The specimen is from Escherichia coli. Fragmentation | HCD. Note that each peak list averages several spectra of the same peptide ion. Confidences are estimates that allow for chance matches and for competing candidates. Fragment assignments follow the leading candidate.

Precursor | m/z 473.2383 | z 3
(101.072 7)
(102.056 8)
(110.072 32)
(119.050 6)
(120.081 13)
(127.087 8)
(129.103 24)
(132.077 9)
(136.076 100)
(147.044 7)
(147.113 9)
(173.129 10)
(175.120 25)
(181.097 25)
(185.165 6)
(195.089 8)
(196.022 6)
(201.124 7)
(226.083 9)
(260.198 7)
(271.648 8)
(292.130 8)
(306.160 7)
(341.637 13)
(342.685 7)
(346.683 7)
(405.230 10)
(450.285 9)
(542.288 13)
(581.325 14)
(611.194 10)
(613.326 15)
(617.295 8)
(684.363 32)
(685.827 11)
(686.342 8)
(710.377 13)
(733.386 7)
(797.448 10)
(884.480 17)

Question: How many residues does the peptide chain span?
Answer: Peptide length = 12 residues.

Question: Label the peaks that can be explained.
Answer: 175.120 (y1 +R) | 306.160 (y2 +M) | 405.230 (y3 +V) | 542.288 (y4 +H) | 271.648 (y4^2) | 613.326 (y5 +A) | 684.363 (y6 +A) | 342.685 (y6^2) | 797.448 (y7 +I) | 884.480 (y8 +S) | 292.130 (b2 +YQ) | 173.129 (int. SI-CO) | 201.124 (int. SI) | 101.072 (Imm-Q) | 110.072 (Imm-H) | 136.076 (Imm-Y)

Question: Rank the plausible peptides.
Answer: YQNQSIAAHVMR - confident, 99%

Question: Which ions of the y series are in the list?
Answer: y1, y2, y3, y4, y5, y6, y7 and y8.